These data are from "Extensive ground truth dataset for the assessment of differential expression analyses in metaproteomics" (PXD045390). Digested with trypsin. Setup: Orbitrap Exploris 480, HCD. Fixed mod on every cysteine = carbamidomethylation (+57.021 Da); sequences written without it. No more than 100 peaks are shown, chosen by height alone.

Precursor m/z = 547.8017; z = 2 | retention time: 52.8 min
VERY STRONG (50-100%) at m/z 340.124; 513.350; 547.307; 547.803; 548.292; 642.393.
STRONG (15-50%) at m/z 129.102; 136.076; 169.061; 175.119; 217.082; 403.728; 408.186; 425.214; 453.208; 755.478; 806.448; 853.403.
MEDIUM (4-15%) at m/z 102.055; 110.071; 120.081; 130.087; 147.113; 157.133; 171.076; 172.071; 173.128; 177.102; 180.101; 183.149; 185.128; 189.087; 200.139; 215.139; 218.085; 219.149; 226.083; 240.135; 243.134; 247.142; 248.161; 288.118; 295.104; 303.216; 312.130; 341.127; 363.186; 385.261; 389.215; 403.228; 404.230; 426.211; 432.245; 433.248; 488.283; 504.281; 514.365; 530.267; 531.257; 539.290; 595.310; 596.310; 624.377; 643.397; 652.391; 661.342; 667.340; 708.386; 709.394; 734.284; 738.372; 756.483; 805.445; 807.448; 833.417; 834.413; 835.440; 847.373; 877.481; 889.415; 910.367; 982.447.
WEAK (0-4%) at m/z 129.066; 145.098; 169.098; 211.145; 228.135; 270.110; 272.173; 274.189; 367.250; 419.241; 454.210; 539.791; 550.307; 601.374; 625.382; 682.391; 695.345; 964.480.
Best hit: AN(-17.03)GNIEPLRK (more likely than not)
Neutral mass: 1093.589 Da
Assigned peaks: imm(E) = 102.055, y1-H2O = 129.102, y1-NH3 = 130.087, y1 = 147.113, b2 = 169.061, b3 = 226.083, y2 = 303.216, a4 = 312.130, b4 = 340.124, b4 M+1 = 341.127, a5 = 425.214, b5 = 453.208, b5 M+1 = 454.210, y4 = 513.350, precursor-NH3++ = 539.290, precursor-NH3++ M+1 = 539.791, precursor++ = 547.803, y5-H2O = 624.377, y5-H2O M+1 = 625.382, y5 = 642.393, y5 M+1 = 643.397, y6 = 755.478, y6 M+1 = 756.483